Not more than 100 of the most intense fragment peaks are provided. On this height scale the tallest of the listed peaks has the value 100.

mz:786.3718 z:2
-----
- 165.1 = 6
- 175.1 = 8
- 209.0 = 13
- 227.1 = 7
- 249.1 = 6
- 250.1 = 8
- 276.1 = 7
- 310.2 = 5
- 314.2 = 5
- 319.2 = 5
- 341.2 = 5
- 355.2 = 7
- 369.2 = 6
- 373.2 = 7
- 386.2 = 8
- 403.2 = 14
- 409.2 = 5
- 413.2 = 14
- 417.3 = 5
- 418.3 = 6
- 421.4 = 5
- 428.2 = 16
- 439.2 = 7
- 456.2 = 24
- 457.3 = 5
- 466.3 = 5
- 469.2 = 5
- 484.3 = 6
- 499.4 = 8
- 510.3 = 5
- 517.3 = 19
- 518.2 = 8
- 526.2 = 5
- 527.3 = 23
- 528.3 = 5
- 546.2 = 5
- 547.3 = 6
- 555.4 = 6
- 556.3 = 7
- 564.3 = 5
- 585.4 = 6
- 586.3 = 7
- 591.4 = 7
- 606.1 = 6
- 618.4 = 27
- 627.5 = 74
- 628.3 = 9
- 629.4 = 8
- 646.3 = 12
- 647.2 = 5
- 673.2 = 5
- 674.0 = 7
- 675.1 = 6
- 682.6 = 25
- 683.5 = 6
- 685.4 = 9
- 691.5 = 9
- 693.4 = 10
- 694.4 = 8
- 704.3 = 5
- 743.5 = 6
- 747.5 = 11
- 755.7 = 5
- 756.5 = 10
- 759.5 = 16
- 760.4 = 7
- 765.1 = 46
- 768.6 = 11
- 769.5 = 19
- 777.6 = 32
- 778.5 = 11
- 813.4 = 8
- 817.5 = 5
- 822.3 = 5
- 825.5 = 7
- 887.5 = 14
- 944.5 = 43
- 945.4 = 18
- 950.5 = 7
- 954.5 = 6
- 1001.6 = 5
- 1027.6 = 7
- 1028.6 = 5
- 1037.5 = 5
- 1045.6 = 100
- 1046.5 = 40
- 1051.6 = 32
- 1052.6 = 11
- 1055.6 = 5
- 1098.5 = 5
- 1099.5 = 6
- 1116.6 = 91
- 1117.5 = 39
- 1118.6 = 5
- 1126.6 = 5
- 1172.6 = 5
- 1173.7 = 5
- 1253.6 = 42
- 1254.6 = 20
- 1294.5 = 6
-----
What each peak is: 175.1 -> y1+, 403.2 -> y3+, 517.3 -> y4+, 646.3 -> y5+, 759.5 -> y6+, 887.5 -> y7+, 944.5 -> y8+, 1045.6 -> y9+, 1116.6 -> y10+, 1253.6 -> y11+, 627.5 -> y11++, 691.5 -> y12++, 319.2 -> b2+, 456.2 -> b3+, 527.3 -> b4+, 685.4 -> b6+, 813.4 -> b7+, 1055.6 -> b9+, 386.2 -> y3-NH3+, 1098.5 -> y10-H2O+, 1099.5 -> y10-NH3+, 618.4 -> y11-H2O++, 439.2 -> b3-NH3+, 510.3 -> b4-NH3+, 1037.5 -> b9-H2O+, 428.2 -> a3+, 777.6 -> prec-H2O++, 457.3 -> b3+ M+1, 518.2 -> y4+ M+1, 528.3 -> b4+ M+1, 647.2 -> y5+ M+1, 760.4 -> y6+ M+1, 945.4 -> y8+ M+1, 1046.5 -> y9+ M+1, 1117.5 -> y10+ M+1, 1254.6 -> y11+ M+1
Interpretation: [+43.0058]-FQHATGQLENPMR, probability 0.80 / another sequence or form, probability 0.20
Measured neutral mass: 1570.729 Da

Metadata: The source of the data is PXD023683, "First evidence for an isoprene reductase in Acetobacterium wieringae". Recorded for this sample: organism: enrichment culture (Acetobacterium wieringae and Comamonas sp.); material: cells; medium: H2/bicarbonate minimal medium; treatment: no isoprene; time: 10 days. Enzymatic digestion was performed using trypsin. MS2 spectra: HCD, acquired on Orbitrap Fusion Lumos. Expect fragment mass errors of up to 0.5 m/z.